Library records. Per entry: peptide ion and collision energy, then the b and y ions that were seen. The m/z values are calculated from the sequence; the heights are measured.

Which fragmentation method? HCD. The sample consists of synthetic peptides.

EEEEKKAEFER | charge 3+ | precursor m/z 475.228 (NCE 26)
259.0925[0.200] [b2]
390.2060[0.200] [y6++]
451.2299[0.600] [y3]
454.2534[0.800] [y7++]
518.7747[0.400] [y8++]
580.2725[0.400] [y4]
583.2960[1.000] [y9++]
647.8173[0.200] [y10++]
651.3097[0.400] [y5]

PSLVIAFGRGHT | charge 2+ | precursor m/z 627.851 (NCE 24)
120.0655[0.040] [y1]
185.0921[0.210] [b2]
257.1244[0.040] [y2]
298.1761[0.670] [b3]
314.1459[0.070] [y3]
397.2445[0.940] [b4]
429.7327[0.040] [y8++]
470.2470[0.060] [y4]
479.2669[0.050] [y9++]
510.3286[0.390] [b5]
527.2685[0.360] [y5]
535.8089[0.240] [y10++]
568.3222[0.740] [b11++]
579.3250[0.220] [y11++]
581.3657[0.260] [b6]
674.3369[0.610] [y6]
728.4341[0.080] [b7]
745.3740[1.000] [y7]
858.4581[1.000] [y8]
941.5567[0.060] [b9]
957.5265[0.290] [y9]
998.5782[0.040] [b10]
1070.6106[0.090] [y10]
1157.6426[0.070] [y11]

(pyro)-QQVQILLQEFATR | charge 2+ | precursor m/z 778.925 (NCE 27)
175.1190[0.130] [y1]
240.0979[0.140] [b2]
276.1666[0.130] [y2]
339.1663[0.370] [b3]
347.2037[0.160] [y3]
432.7323[0.010] [y7++]
467.2249[0.740] [b4]
494.2722[0.160] [y4]
580.3090[0.780] [b5]
609.8457[0.050] [y10++]
623.3148[0.260] [y5]
659.3799[0.010] [y11++]
693.3930[0.380] [b6]
723.4092[0.010] [y12++]
751.3734[0.570] [y6]
806.4771[0.070] [b7]
864.4574[0.700] [y7]
977.5414[1.000] [y8]
1063.5782[0.070] [b9]
1090.6255[0.340] [y9]
1218.6841[0.110] [y10]

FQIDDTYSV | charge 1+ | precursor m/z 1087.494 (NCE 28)
276.1343[1.000] [b2]
368.1816[0.070] [y3]
389.2183[0.200] [b3]
504.2453[0.160] [b4]
619.2722[0.140] [b5]
720.3199[0.260] [b6]
812.3672[0.060] [y7]
883.3832[0.120] [b7]
970.4153[0.060] [b8]